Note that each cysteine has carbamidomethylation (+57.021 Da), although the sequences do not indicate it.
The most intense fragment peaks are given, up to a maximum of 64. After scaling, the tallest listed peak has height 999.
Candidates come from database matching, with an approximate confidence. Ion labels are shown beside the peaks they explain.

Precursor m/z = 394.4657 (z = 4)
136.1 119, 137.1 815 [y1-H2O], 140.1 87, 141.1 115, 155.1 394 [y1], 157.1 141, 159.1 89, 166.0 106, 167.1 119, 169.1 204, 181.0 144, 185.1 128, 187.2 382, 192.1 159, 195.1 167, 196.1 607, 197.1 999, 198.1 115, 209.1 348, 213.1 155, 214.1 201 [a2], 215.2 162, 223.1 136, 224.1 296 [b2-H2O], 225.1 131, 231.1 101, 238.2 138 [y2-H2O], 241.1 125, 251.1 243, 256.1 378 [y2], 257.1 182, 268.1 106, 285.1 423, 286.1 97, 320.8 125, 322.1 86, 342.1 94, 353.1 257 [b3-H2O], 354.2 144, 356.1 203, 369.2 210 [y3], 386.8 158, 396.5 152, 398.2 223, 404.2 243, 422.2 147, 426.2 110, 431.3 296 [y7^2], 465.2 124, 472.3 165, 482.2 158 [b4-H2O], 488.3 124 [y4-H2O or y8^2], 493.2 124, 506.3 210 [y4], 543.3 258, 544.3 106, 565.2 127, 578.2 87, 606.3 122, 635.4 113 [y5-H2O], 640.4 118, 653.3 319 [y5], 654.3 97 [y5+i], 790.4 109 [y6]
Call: QIEETLAHFHLTK(+8) - almost certain
Modifications: a heavy SILAC label on K13
Calculated monoisotopic mass: 1573.8344 Da
Intensity explained: 32%
Bonds covered: 7 of 12

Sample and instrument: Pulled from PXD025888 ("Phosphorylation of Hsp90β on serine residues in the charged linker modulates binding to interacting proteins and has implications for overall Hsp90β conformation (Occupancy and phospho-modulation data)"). Source organism: Homo sapiens. MS used: Orbitrap Fusion. Fragments were measured at unit resolution, so match them within 0.5 m/z.